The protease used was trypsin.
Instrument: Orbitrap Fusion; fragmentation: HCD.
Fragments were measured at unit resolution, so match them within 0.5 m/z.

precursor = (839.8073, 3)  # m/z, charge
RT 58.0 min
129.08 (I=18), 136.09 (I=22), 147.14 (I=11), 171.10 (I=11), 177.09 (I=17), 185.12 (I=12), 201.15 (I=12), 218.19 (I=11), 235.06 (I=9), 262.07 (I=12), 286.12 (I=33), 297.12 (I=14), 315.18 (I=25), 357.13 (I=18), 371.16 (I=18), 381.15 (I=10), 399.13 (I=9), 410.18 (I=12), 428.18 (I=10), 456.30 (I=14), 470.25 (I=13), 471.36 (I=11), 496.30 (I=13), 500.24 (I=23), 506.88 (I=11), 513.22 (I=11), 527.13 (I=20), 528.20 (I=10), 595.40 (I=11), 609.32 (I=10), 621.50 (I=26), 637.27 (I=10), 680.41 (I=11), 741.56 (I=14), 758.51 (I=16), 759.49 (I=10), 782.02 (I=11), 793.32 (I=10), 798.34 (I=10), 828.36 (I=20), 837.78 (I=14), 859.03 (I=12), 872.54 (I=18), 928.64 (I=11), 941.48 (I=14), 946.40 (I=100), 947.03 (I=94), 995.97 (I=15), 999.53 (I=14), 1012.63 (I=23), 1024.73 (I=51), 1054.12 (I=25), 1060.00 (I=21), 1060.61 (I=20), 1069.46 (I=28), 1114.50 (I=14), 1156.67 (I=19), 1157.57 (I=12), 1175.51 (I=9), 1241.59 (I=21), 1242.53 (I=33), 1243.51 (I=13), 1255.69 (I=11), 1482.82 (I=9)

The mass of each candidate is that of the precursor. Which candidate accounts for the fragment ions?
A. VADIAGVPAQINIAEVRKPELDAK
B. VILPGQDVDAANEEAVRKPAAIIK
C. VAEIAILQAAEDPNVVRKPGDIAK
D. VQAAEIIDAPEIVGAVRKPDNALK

(A)

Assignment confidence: 0.99
Fragment ions: 129.08 y1-H2O, 147.14 y1, 171.10 b2, 201.15 y2-NH3, 218.19 y2, 286.12 b3, 315.18 y3-H2O, 381.15 b4-H2O, 399.13 b4, 428.18 y4-H2O, 470.25 b5, 798.34 y14^2+, 946.40 y17^2+, 995.97 y18^2+, 1024.73 y19^2+, 1060.00 y20^2+, 1255.69 y11, 1482.82 y13